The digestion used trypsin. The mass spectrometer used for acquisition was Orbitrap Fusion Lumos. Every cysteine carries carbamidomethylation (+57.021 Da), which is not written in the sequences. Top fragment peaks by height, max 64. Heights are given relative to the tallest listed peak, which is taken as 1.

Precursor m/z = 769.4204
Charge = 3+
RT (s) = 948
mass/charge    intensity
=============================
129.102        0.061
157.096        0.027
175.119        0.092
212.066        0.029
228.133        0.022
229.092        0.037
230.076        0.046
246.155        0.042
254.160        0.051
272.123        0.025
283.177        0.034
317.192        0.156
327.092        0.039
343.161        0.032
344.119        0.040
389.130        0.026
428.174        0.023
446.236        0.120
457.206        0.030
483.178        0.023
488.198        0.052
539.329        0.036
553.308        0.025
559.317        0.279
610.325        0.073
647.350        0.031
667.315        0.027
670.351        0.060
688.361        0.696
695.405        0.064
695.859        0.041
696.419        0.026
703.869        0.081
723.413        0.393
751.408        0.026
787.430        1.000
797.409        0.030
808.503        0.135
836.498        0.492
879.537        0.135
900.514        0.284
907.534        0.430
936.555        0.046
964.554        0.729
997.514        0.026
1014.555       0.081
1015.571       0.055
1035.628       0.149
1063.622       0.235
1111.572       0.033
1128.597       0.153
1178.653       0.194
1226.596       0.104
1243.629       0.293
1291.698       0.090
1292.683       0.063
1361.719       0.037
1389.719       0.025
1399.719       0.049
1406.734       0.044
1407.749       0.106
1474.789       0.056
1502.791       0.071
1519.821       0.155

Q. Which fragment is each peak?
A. int GV-CO (129.102) | int GV (157.096) | y1 (175.119) | int NL (228.133) | int NN (229.092) | int DN (230.076) | y2 (246.155) | b2 (254.160) | int GVD (272.123) | y3 (317.192) | int AGVD (343.161) | int DNN (344.119) | y4 (446.236) | int DNNL (457.206) | b5 (553.308) | y5 (559.317) | b6 (610.325) | y6-H2O (670.351) | y6 (688.361) | b14²⁺ (703.869) | b7 (723.413) | b15-H2O²⁺ (751.408) | y7 (787.430) | a8 (808.503) | b8 (836.498) | a9 (879.537) | y8 (900.514) | b9 (907.534) | a10 (936.555) | b10 (964.554) | y9 (1014.555) | a11 (1035.628) | b11 (1063.622) | y10-NH3 (1111.572) | y10 (1128.597) | b12 (1178.653) | y11-NH3 (1226.596) | y11 (1243.629) | b13 (1292.683) | b14-NH3 (1389.719) | y13 (1399.719) | b14 (1406.734) | b15-NH3 (1502.791) | b15 (1519.821)

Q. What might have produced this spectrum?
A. RPGLEGLLAGVDNNLVELEAAR - 0.99

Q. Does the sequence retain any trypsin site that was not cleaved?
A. None.